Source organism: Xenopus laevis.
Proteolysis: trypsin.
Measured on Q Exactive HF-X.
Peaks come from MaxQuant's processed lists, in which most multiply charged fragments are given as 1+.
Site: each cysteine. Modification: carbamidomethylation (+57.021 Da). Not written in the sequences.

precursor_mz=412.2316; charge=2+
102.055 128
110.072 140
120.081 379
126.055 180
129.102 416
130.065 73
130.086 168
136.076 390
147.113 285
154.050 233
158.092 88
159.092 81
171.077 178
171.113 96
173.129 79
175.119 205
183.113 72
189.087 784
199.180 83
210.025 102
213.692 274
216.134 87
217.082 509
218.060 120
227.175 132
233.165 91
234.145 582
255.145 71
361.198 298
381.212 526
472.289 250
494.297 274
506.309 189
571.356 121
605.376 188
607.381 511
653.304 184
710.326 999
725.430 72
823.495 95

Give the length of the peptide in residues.
It has 7 residues.

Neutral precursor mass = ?
With 1.00728 as the proton mass, (m/z − 1.00728) × 2 = 822.449 Da.

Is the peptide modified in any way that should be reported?
No modification to report.

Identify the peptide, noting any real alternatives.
{"SELLFSK": "98%"}

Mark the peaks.
102.055 immonium E | 120.081 immonium F | 129.102 y1-H2O | 130.086 y1-NH3 | 147.113 y1 | 189.087 a2 | 199.180 internal LL-CO | 216.134 y2-H2O | 217.082 b2 | 227.175 internal LL | 234.145 y2 | 381.212 y3 | 494.297 y4 | 607.381 y5